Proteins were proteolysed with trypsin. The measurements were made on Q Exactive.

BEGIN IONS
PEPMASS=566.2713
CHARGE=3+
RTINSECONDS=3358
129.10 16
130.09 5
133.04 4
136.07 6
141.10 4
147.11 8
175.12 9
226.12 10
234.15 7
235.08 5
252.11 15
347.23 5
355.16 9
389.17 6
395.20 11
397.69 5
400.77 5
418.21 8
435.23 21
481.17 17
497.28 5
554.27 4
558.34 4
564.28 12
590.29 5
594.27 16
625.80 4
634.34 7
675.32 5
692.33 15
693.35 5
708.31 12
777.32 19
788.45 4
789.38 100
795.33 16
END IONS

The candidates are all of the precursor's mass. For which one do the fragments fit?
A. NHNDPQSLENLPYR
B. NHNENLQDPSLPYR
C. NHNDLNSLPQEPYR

C, peptide NHNDLNSLPQEPYR. How many b and y ions match? 4 for A, 3 for B and 11 for C.

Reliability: 0.99
Peak identities:
136.07: Imm-Y
175.12: y1
226.12: int(PQ)
235.08: b2-NH3
252.11: b2
355.16: int(PQE)
389.17: b7-H2O^2+
395.20: y6^2+
418.21: y3-NH3
435.23: y3
481.17: b4
564.28: y4
594.27: b5
675.32: y5-NH3
692.33: y5
708.31: b6
777.32: b7-H2O
789.38: y6
795.33: b7